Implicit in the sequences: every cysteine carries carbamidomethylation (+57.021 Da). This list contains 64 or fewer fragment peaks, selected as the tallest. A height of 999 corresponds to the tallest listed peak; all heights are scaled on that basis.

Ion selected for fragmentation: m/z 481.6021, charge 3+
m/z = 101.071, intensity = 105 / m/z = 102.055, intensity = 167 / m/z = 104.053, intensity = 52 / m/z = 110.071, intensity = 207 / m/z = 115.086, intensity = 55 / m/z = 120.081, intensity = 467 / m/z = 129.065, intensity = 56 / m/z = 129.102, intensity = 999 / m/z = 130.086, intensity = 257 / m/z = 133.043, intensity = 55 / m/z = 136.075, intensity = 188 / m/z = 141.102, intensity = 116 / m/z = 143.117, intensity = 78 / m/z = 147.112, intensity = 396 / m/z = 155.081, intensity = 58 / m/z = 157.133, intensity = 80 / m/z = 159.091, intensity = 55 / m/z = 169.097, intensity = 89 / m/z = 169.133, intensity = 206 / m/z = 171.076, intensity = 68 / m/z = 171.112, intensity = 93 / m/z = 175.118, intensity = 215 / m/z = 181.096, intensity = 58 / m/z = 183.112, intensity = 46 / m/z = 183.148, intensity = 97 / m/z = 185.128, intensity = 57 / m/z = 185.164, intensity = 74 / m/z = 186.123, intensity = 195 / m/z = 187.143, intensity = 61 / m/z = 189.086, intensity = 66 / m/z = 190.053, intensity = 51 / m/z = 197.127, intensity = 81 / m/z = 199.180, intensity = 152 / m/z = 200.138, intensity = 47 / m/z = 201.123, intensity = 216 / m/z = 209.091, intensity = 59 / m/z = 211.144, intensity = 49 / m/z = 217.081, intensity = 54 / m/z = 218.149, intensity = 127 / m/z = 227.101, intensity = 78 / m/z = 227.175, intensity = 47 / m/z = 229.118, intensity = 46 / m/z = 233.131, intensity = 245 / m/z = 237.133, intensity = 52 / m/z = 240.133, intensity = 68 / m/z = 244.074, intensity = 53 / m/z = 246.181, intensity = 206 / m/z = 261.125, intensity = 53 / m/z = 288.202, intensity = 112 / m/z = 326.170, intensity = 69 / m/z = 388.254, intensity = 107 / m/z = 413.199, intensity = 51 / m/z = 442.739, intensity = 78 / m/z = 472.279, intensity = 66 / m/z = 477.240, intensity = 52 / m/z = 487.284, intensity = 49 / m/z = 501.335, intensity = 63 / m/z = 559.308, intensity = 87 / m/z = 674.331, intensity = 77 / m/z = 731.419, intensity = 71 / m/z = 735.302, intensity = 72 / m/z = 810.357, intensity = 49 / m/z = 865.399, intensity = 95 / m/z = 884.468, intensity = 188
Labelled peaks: 147.112 -> y1 | 246.181 -> y2 | 472.279 -> y4 | 559.308 -> y5 | 674.331 -> y6 | 884.468 -> y8 | 442.739 -> y8(2+) | 261.125 -> b2 | 129.102 -> y1-H2O | 130.086 -> y1-NH3 | 197.127 -> b2-CH4SO | 233.131 -> a2 | 326.170 -> int(PLD) | 413.199 -> int(PLDS) | 102.055 -> imm E | 104.053 -> imm M
Peptide: M[Oxidation]LLGKPLDSPEVK
Assignment confidence: firm
Modified residues: oxidation on M1 | Theoretical neutral mass: 1441.7851 Da | Error: -0.4 ppm | Bond coverage: 7 of 12 | Source protein: Uncharacterized protein (PANT1444_LOCUS8815, A0A7S0EL18) | Protein's organism: Phaeocystis antarctica | Order taken from the database: M1-L2, L3-K5, P6-L7, P10-E11

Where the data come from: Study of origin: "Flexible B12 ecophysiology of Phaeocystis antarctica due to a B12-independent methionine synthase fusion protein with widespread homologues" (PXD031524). Organism: Phaeocystis antarctica. Digested with trypsin. Source instrument: Q Exactive.